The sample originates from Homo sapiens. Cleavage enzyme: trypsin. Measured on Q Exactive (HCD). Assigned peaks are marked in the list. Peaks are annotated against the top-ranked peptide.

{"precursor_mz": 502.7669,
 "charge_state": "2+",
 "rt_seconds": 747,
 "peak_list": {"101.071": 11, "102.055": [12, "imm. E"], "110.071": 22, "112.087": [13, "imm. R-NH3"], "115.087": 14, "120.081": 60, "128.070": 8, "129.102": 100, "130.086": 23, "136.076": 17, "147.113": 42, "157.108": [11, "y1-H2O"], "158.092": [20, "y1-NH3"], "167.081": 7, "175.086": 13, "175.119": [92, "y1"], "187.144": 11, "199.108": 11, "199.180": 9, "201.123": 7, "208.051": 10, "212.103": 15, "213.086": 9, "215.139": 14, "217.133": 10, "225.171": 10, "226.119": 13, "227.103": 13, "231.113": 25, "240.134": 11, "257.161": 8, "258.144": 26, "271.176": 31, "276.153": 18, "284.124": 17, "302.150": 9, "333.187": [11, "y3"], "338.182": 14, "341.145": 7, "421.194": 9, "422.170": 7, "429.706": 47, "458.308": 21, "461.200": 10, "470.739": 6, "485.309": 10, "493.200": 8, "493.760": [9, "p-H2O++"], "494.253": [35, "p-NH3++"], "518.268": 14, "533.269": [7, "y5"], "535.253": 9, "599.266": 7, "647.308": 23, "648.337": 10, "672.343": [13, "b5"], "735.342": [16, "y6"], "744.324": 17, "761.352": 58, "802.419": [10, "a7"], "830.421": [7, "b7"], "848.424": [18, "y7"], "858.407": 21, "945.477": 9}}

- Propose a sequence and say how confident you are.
  RLW[Oxidation]AESAR
Confidence: highly likely, 90%

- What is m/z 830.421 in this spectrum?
  m/z 830.421, ion b7, the first 7 residues (RLWAESA), charge 1+.

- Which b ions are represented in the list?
  b5 and b7.

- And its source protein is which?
  Retinol dehydrogenase 13 (RDH13, Q8NBN7), residues 308 to 315.

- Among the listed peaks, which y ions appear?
  y1, y3, y5, y6 and y7.